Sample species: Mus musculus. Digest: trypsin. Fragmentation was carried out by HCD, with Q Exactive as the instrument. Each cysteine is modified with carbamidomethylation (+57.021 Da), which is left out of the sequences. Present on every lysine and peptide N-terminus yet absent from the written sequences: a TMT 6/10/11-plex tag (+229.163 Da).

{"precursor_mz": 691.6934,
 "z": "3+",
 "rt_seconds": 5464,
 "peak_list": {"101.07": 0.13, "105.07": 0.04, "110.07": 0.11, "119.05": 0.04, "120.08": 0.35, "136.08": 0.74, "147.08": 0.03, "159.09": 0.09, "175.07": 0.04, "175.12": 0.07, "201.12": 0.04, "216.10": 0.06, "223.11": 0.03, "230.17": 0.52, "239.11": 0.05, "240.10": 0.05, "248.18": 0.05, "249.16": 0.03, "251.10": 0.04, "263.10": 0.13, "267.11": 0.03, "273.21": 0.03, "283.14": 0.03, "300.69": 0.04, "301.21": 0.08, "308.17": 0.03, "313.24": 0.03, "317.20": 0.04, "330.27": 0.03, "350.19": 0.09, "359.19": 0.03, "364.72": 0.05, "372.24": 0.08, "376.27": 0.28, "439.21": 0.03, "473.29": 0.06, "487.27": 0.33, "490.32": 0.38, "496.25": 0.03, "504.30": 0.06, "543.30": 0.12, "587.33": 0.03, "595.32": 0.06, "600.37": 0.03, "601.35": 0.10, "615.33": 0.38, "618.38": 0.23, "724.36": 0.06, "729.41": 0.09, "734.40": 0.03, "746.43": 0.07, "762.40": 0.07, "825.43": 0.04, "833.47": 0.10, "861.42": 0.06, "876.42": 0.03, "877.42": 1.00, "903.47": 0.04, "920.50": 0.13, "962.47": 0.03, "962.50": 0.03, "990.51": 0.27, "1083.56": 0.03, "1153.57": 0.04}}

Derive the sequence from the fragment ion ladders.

The 3+ precursor at m/z 691.6934 corresponds to a neutral mass of 2072.058 Da.

Beginning at water plus a proton (19.018), read the y ions from the C-terminus:
y1 376.27: +357.25 = K(+229.16)
y2 490.32: +114.05 = N
y3 618.38: +128.06 = Q
y4 746.43: +128.05 = Q
y5 833.47: +87.04 = S
y6 920.50: +87.03 = S
y7 1083.56: +163.06 = Y
Gap from the last y ion to MH+: 989.51 = a gap that this step does not resolve

The b-ion series, read from the N-terminus, with a start of 1.007 (one proton):
b1 301.21: +300.20 = A with the terminal +229.16
b2 372.24: +71.03 = A
b3 487.27: +115.03 = D
b4 615.33: +128.06 = Q
b5 762.40: +147.07 = F
b6 877.42: +115.02 = D
b7 990.51: +113.09 = L/I
b8 1153.57: +163.06 = Y

Calculated mass 2072.058 Da; matched peptide AADQFDLYSSQQNK. The masses do not tell L from I, so that choice is not read from the ladders.

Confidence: 99%
Fragment assignments: 376.27 -> y1; 490.32 -> y2; 618.38 -> y3; 746.43 -> y4; 833.47 -> y5; 920.50 -> y6; 1083.56 -> y7; 301.21 -> b1; 372.24 -> b2; 487.27 -> b3; 615.33 -> b4; 762.40 -> b5; 877.42 -> b6; 990.51 -> b7; 1153.57 -> b8; 473.29 -> y2-NH3; 600.37 -> y3-H2O; 601.35 -> y3-NH3; 729.41 -> y4-NH3; 903.47 -> y6-NH3; 273.21 -> a1; 587.33 -> a4; 734.40 -> a5; 147.08 -> internal SS-CO; 175.07 -> internal SS; 216.10 -> internal SQ; 223.11 -> internal YS-CO; 251.10 -> internal YS; 263.10 -> internal FD; 101.07 -> immonium Q; 120.08 -> immonium F; 136.08 -> immonium Y; 230.17 -> intact tag
Probable second peptide in the scan: SPEPGQTWTHEVFSSR (3+), giving 175.12 -> y1; 496.25 -> y4; 543.30 -> b3; 595.32 -> y5; 724.36 -> y6; 825.43 -> b6; 861.42 -> y7; 962.47 -> y8